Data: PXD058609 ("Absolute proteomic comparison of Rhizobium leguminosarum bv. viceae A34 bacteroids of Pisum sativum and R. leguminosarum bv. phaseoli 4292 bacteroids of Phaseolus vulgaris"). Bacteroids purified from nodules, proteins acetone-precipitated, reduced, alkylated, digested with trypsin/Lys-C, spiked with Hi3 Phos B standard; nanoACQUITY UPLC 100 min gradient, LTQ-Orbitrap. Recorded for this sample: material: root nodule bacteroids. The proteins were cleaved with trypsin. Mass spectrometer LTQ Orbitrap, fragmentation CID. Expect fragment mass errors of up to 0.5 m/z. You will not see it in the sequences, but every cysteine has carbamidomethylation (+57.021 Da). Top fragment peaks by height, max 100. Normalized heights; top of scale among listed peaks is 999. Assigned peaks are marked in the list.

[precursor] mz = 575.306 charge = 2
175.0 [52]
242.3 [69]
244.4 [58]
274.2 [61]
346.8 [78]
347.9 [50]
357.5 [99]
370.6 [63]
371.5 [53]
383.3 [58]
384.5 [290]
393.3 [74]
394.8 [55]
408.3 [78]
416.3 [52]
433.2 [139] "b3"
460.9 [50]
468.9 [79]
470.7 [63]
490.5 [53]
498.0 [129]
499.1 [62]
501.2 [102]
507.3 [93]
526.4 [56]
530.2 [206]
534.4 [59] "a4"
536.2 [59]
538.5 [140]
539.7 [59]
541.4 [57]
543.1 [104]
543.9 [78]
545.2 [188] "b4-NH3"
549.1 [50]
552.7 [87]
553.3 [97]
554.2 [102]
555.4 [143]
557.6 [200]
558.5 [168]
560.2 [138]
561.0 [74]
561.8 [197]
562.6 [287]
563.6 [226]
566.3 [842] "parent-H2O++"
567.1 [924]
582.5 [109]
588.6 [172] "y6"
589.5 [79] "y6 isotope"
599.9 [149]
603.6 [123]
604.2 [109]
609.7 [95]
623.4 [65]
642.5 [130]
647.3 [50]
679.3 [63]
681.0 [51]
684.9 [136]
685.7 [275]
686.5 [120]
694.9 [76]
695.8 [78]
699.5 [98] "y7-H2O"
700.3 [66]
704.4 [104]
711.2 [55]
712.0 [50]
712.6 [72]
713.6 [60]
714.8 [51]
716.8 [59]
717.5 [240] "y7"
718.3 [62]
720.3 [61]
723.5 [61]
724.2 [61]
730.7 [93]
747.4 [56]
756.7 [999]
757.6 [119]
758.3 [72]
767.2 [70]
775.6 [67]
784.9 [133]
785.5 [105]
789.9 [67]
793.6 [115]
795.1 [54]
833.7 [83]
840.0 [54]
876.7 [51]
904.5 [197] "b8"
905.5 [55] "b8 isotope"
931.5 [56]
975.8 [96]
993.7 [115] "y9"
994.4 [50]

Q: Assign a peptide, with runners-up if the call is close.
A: RFEEATVAAR
Est. probability: 85%
Other possibilities: FARDLTAEAR - 5%
The fragments do not clearly separate these candidates.

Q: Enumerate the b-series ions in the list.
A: b3 and b8.